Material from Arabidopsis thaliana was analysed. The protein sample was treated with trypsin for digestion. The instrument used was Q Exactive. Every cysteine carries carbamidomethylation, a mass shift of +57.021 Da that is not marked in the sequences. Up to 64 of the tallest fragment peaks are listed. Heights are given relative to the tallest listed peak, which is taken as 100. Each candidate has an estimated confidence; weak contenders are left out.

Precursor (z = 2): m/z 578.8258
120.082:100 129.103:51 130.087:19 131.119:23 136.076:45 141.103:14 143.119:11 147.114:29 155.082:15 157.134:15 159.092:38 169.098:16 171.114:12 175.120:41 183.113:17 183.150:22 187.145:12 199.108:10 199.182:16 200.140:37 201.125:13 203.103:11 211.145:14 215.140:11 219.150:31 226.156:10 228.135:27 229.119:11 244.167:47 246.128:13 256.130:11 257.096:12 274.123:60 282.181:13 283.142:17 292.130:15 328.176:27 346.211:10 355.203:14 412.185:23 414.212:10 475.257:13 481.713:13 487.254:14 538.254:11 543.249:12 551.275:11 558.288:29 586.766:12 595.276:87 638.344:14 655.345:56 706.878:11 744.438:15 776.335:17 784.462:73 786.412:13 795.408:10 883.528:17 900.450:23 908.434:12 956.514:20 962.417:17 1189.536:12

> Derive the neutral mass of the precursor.
With 1.00728 as the proton mass, (m/z − 1.00728) × 2 = 1155.637 Da.

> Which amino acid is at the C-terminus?
Lysine, written K.

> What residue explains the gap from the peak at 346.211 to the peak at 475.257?
Measured gap 129.046 versus residue mass 129.043: a match to glutamate (E).

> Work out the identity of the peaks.
y1-18 at 129.103, y1-17 at 130.087, y1 at 147.114, a2 at 246.128, b2 at 274.123, y3 at 346.211, y4 at 475.257, y7 at 784.462, y8 at 883.528

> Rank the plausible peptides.
LCVPLVEAQK - 98%

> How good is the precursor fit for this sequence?
+4.2 ppm, based on a calculated m/z of 578.8234.

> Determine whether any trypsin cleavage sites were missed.
There are none.